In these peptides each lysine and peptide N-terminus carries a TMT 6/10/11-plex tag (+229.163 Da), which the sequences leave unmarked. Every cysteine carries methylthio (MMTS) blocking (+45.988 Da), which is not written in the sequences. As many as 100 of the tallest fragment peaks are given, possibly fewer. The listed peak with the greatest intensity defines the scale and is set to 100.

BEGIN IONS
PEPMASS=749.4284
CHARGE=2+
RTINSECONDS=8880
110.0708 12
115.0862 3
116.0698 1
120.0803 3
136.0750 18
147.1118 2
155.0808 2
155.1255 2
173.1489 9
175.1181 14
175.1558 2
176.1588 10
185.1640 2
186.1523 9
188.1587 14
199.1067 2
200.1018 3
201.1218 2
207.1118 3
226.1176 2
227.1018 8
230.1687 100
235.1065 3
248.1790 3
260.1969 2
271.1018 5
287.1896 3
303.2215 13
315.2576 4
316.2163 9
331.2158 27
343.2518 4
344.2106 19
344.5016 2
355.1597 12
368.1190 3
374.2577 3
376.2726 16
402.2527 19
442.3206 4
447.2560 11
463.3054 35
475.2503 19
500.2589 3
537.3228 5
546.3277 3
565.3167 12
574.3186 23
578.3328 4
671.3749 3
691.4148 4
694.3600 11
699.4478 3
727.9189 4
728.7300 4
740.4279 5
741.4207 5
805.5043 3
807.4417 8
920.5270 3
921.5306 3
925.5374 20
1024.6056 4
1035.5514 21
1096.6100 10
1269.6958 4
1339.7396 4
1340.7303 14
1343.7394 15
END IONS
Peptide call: TAYELLDSK
How sure: secure, 99%
Elemental formula: C62[13C]8H114N12[15N]2O21
Theoretical neutral mass: 1496.8492 Da
Error: -4.6 ppm
Intensity explained: 50%
Backbone bonds with an ion: 8 of 8
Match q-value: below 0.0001
Measured neutral mass: 1496.842 Da
Order not fixed by the main ion series: none
Peak annotations: cleaved tag 230.1687 | y2 463.3054 | b1 331.2158 | b7 1035.5514 | b2 402.2527 | imm(Y) 136.0750 | y1 376.2726 | a1 303.2215 | b3 565.3167 | b4 694.3600 | y7 1096.6100 | b5 807.4417 | a3 537.3228 | prec-H2O²⁺ 740.4279 | y3 578.3328 | y4 691.4148 | b6+i 921.5306 | a2 374.2577 | b6 920.5270

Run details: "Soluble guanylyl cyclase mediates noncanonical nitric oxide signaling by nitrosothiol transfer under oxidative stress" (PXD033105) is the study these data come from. Species listed for the study: Mus musculus and Rattus norvegicus. Enzymatic digestion was performed using trypsin. MS/MS acquired on Q Exactive HF.